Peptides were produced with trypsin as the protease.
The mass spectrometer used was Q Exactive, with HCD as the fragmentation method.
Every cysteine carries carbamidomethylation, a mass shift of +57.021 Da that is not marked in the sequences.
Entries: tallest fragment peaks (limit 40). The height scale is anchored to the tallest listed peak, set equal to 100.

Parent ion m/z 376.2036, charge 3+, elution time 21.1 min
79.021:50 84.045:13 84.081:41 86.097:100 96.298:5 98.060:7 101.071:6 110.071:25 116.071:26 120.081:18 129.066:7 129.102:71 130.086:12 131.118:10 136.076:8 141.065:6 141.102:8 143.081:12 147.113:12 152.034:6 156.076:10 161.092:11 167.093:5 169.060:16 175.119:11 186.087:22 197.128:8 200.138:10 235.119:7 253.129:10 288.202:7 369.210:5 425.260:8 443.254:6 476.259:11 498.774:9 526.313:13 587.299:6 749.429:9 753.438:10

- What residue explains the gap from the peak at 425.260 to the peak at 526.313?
  The gap amounts to 101.053; the matching residue is threonine (T) at residue mass 101.048.

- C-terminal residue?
  Arginine, symbol R.

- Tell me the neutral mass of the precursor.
  A neutral mass of 1125.589 Da follows from (m/z − 1.00728) × 3.

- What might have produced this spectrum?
  STGQNLTHLR
Conf.: firm, 99%

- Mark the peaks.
  84.045 -> imm Q-NH3; 86.097 -> imm L/I; 101.071 -> imm Q; 110.071 -> imm H; 161.092 -> a2; 175.119 -> y1; 288.202 -> y2; 425.260 -> y3; 526.313 -> y4; 753.438 -> y6

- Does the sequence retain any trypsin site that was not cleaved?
  No site was missed.